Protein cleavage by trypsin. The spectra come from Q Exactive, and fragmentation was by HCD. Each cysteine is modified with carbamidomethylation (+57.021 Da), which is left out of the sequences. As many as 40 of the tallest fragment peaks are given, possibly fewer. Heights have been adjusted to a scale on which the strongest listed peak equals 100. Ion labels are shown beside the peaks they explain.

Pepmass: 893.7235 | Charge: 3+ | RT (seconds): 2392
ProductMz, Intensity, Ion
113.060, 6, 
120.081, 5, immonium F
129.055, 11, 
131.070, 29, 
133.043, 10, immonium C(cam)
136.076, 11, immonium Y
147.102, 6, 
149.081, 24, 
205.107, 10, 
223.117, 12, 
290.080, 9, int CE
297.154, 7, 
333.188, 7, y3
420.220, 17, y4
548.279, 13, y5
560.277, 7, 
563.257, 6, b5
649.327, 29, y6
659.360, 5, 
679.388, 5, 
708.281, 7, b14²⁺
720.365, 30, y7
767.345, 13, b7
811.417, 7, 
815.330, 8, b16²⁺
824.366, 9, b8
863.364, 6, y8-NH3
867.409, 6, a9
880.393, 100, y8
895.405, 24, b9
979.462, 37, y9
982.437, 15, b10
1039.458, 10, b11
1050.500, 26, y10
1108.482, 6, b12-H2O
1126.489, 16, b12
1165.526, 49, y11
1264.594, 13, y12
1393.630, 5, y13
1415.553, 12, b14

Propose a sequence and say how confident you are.
- AGYRDGFGASGSCEVDAVCATQSGTR (99%)

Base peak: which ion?
It is y8 at m/z 880.393: the last 8 residues (CATQSGTR), charge 1+.

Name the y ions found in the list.
y3, y4, y5, y6, y7, y8, y9, y10, y11, y12 and y13.